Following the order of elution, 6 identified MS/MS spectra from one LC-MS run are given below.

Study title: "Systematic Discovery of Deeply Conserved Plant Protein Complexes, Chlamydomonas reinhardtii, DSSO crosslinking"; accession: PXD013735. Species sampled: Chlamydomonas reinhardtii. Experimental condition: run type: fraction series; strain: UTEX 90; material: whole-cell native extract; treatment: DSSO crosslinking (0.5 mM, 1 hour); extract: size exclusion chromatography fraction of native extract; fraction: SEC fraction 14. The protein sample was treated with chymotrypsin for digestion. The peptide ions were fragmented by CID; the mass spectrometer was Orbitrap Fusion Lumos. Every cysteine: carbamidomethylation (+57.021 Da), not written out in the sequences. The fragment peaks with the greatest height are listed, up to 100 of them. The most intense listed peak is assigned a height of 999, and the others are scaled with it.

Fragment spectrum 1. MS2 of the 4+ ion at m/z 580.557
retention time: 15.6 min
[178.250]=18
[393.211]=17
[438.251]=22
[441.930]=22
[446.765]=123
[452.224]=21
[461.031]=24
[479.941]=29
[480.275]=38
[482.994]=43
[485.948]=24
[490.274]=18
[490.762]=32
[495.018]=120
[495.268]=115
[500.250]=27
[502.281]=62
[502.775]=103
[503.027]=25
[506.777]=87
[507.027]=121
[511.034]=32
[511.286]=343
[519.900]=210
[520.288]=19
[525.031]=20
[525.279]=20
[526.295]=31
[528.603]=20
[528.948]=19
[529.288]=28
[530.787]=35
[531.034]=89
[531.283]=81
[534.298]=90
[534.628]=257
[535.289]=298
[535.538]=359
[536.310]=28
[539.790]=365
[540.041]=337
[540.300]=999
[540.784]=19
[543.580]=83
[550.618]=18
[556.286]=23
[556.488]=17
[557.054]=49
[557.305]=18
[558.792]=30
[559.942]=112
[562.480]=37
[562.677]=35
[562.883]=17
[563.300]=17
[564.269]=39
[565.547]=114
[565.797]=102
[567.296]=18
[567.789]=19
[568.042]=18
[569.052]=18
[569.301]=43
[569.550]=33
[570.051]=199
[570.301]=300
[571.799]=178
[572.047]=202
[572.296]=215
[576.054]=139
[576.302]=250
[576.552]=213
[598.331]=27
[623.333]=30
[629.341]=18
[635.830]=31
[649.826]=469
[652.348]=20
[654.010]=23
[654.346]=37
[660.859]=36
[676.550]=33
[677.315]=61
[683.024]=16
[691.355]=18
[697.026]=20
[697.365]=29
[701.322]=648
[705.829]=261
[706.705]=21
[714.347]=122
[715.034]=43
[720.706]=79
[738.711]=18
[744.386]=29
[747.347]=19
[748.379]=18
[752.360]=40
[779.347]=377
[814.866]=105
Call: AAAESRDAARVAEERKRRNY (confidence 0.90)
Modifications: none
Share of listed intensity explained: 39%
Observed mass: 2318.199 Da
Assignments: y13(3+) = 540.30 | b7 = 701.32 | b13(2+) = 649.83 | y7(2+) = 511.29 | b14-NH3(2+) = 705.83 | parent-NH3(4+) = 576.30 | parent-NH3(4+) iso1 = 576.55 | parent-H2O(4+) = 576.05 | y6(2+) = 446.77 | b14(2+) = 714.35 | y7-NH3(2+) = 502.78 | y7-H2O(2+) = 502.28 | y10(2+) = 660.86 | b17(3+) = 623.33 | b10(2+) = 500.25 | y6-NH3(2+) = 438.25 | y3 = 452.22 | y10-NH3(2+) = 652.35 | b15(3+) = 528.60 | b11-H2O(2+) = 540.78 | y8-NH3(2+) = 567.30

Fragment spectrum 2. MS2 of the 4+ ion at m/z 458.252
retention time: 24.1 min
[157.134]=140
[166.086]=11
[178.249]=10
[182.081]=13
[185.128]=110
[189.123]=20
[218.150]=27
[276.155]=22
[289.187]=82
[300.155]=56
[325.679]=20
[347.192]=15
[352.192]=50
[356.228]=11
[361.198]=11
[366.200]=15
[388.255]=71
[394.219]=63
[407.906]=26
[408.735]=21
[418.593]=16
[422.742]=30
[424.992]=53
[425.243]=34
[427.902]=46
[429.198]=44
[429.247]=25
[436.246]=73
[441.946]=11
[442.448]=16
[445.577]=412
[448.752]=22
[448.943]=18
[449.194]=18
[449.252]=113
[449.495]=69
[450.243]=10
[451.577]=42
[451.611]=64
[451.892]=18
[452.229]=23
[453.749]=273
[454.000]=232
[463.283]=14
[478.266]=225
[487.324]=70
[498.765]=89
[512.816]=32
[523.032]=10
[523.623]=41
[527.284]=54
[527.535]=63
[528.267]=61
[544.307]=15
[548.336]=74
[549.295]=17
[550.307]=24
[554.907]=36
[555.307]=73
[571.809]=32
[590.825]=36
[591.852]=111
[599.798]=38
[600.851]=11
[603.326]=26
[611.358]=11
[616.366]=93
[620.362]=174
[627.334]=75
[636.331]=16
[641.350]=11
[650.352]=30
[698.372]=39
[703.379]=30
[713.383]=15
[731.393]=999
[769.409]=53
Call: DKARQGATPALATAPKAY (confidence 0.90)
Modifications: none
Share of listed intensity explained: 25%
Observed mass: 1828.979 Da
Assignments: parent-H2O(4+) = 453.75 | parent-NH3(4+) = 454.00 | y4 = 478.27 | b10(2+) = 498.77 | b11(2+) = 555.31 | b12(3+) = 394.22 | y7-H2O(2+) = 352.19 | b13(3+) = 427.90 | b14(3+) = 451.58 | b12(2+) = 590.83 | y7-H2O = 703.38 | y6 = 650.35 | b17(3+) = 550.31 | y8-H2O(2+) = 408.74 | y6(2+) = 325.68 | y1 = 182.08 | y7(2+) = 361.20 | b13(2+) = 641.35

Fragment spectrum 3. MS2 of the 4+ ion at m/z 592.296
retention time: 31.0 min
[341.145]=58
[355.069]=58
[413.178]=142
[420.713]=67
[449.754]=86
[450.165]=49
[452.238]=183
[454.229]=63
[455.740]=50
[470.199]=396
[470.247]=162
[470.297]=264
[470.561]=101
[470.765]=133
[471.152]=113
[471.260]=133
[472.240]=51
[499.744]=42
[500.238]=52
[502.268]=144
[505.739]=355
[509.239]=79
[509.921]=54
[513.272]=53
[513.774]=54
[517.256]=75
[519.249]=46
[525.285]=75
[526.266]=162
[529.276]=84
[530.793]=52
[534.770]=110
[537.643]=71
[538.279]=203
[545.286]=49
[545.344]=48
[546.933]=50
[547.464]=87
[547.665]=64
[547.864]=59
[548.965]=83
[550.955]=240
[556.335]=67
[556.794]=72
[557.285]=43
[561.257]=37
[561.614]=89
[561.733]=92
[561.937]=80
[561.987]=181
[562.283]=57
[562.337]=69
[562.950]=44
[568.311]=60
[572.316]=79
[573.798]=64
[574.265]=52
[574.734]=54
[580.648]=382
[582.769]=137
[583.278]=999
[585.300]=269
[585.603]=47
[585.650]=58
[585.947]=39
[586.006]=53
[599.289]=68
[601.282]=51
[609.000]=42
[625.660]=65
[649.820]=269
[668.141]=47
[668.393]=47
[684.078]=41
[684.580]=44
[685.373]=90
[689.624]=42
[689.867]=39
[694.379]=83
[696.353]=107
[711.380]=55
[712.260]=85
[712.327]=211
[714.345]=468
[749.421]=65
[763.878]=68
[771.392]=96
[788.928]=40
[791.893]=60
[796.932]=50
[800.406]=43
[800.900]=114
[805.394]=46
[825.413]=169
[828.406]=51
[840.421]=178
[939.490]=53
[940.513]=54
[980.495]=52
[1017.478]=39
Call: VRAPSAEEVEEGSGSHVRQRW (confidence 0.90)
Modifications: none
Share of listed intensity explained: 19%
Observed mass: 2365.155 Da
Assignments: y12(2+) = 714.35 | y10(2+) = 585.30 | y11(2+) = 649.82 | b8 = 840.42 | b9(2+) = 470.25 | b10(2+) = 534.77 | y9(2+) = 556.79 | b11(2+) = 599.29 | y13(2+) = 763.88 | b8(2+) = 420.71 | b7 = 711.38 | y8(2+) iso1 = 513.77 | b9 = 939.49 | y8(2+) = 513.27 | y14(2+) = 828.41

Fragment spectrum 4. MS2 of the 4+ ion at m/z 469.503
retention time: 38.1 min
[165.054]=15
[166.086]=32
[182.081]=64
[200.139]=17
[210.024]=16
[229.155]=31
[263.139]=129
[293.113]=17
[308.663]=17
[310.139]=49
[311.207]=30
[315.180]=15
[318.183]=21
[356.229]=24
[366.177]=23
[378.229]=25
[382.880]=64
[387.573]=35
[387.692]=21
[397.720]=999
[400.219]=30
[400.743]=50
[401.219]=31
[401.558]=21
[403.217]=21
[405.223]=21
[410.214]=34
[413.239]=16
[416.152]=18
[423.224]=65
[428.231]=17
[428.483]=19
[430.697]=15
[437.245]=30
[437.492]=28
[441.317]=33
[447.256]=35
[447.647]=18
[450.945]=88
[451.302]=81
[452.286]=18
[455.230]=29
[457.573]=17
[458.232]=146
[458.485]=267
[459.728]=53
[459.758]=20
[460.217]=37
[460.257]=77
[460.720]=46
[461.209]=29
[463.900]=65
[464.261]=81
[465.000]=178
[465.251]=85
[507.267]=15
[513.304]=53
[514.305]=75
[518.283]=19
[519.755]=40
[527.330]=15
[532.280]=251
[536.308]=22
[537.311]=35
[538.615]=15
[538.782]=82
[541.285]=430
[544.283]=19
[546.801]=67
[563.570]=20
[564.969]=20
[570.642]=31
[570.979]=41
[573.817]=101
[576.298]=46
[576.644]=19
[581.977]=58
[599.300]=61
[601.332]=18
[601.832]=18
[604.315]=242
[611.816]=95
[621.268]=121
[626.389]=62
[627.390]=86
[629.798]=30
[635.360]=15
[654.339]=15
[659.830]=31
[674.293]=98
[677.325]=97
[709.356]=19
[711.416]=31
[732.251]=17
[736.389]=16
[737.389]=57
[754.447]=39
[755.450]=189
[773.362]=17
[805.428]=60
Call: EARAPKAIEDAKRCLF (confidence 0.99)
Modifications: only the fixed ones
Share of listed intensity explained: 40%
Observed mass: 1873.983 Da
Assignments: y6(2+) = 397.72 | b10(2+) = 541.29 | b10-H2O(2+) = 532.28 | parent-H2O(4+) = 465.00 | b5(2+) = 263.14 | y10(2+) = 611.82 | parent-NH3(4+) = 465.25 | y9(2+) = 576.30 | b15(3+) iso1 = 570.98 | y8(2+) = 519.76 | b4-H2O = 410.21 | y1 = 166.09 | b15(3+) = 570.64 | y15(4+) = 437.25 | y7(2+) = 455.23 | y15(4+) iso1 = 437.49 | b6-H2O(2+) = 318.18 | b6-H2O = 635.36 | b5-H2O = 507.27

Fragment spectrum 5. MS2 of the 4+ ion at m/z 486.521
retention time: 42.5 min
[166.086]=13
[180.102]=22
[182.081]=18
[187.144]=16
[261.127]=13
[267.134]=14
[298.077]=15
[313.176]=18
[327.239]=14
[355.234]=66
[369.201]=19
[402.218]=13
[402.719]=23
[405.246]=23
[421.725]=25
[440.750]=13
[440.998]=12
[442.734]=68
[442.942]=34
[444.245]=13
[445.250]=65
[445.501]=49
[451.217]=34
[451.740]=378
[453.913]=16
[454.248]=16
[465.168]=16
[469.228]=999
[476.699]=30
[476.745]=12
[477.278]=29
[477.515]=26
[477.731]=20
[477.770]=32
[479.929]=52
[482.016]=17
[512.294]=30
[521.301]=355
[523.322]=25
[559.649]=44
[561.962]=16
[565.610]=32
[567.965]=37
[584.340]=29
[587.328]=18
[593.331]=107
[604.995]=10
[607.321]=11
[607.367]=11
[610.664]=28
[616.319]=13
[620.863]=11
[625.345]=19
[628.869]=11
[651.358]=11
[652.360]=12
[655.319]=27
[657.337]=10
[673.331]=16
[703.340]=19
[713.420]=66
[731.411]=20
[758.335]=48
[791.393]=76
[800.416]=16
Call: IKNLDKTIDAKALHDTF (confidence 0.99)
Modifications: none
Share of listed intensity explained: 35%
Observed mass: 1942.055 Da
Assignments: y8(2+) = 451.74 | b9(2+) = 521.30 | b16(3+) = 593.33 | y8-H2O(2+) = 442.73 | b15(3+) = 559.65 | y15(3+) = 567.97 | b9-H2O(2+) = 512.29 | b5 = 584.34 | y16(3+) = 610.66 | y6 = 703.34 | parent-H2O(4+) = 482.02 | y12(3+) iso1 = 454.25 | y12(3+) = 453.91 | y2 = 267.13 | y1 = 166.09 | y11(2+) = 616.32 | b11(2+) = 620.86

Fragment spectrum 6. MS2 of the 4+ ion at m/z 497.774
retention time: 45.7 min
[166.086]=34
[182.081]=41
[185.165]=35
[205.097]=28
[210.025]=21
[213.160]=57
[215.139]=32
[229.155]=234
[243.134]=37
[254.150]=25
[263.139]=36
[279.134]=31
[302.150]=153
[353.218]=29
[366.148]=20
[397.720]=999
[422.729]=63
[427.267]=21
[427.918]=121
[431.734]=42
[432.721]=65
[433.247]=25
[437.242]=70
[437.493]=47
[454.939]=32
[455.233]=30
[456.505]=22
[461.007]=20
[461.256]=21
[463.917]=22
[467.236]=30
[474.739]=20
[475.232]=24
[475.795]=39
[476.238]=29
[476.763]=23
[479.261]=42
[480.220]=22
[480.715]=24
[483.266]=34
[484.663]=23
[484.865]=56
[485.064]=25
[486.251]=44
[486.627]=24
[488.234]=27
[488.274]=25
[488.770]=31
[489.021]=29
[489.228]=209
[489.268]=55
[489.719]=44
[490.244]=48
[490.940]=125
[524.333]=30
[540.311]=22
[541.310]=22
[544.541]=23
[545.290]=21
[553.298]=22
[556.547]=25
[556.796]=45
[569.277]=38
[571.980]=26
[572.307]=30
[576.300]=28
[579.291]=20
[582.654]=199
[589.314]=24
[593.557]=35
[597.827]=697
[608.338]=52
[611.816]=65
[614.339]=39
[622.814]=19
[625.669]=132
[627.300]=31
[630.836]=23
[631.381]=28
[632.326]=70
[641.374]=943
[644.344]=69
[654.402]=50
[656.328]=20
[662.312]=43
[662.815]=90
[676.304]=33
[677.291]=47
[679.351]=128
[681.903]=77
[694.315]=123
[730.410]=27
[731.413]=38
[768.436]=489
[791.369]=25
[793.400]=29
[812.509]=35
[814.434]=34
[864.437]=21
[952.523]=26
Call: LEARAPKAIEDAKRCLF (confidence 0.99)
Modifications: only the fixed ones
Share of listed intensity explained: 34%
Observed mass: 1987.067 Da
Assignments: y6(2+) = 397.72 | b11(2+) = 597.83 | y15(3+) = 582.65 | y16(3+) = 625.67 | y15(4+) = 437.24 | y10(2+) = 611.82 | b16(3+) = 608.34 | y15(4+) iso1 = 437.49 | b9(2+) = 475.80 | b2 = 243.13 | y1 = 166.09 | y12(3+) = 483.27 | a2 = 215.14 | y7(2+) = 455.23 | y9(2+) = 576.30 | b11-NH3(2+) = 589.31 | b5 = 541.31 | b10(2+) = 540.31